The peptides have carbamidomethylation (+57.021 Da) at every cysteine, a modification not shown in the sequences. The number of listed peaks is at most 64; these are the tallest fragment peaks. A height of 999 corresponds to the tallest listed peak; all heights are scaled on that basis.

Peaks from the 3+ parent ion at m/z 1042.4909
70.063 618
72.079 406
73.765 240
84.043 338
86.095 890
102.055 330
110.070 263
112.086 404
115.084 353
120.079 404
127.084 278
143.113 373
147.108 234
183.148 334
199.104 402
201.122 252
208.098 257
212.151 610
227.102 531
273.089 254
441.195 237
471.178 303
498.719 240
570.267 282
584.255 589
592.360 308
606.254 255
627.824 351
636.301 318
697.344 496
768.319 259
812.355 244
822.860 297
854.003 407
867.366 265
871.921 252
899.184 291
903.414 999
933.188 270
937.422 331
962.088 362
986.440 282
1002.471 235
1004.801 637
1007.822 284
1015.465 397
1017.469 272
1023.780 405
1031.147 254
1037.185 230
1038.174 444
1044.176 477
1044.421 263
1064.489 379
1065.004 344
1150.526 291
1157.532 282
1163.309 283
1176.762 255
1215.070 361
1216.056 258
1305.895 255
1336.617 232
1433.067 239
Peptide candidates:
1) LPEDEIDSVVGVVENFEDHVPEWMANR (confidence 0.90)
Precursor error: +1.9 ppm
Explained intensity: 39%
Bond coverage: 9 of 26
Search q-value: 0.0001
From protein: Small ribosomal subunit protein uS13 (rps13P, I3R8A9)
Protein's organism: Haloferax mediterranei
Matched peaks:
70.063: imm P
72.079: imm V
84.043: imm E-H2O
86.095: imm L/I
102.055: imm E
110.070: imm H
112.086: imm R-NH3
120.079: imm F
183.148: a2
570.267: y9++
584.255: b5
697.344: b6
812.355: b7
822.860: y13++
903.414: y7
986.440: y16++
1002.471: y8
1064.489: y18++
1157.532: y20++
1215.070: y21++
1216.056: b22-H2O++

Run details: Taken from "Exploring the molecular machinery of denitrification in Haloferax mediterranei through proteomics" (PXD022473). Species: Haloferax mediterranei ATCC 33500. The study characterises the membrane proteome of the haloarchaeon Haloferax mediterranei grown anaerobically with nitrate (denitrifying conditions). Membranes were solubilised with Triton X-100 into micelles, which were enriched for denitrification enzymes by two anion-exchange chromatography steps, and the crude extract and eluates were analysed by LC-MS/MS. Conditions of this sample: strain: R-4 (ATCC 33500); material: membrane fraction (detergent micelles); genotype: wild type; treatment: anaerobic with 50 mM nitrate (denitrifying); time: 6 days anaerobic incubation; medium: 20% salt water with 0.5% yeast extract; extract: Triton X-100 solubilised membrane proteins; method: reversed-phase peptide LC, positive ESI QTOF, Auto MS/MS. Protease: trypsin. Ions fragmented via CID.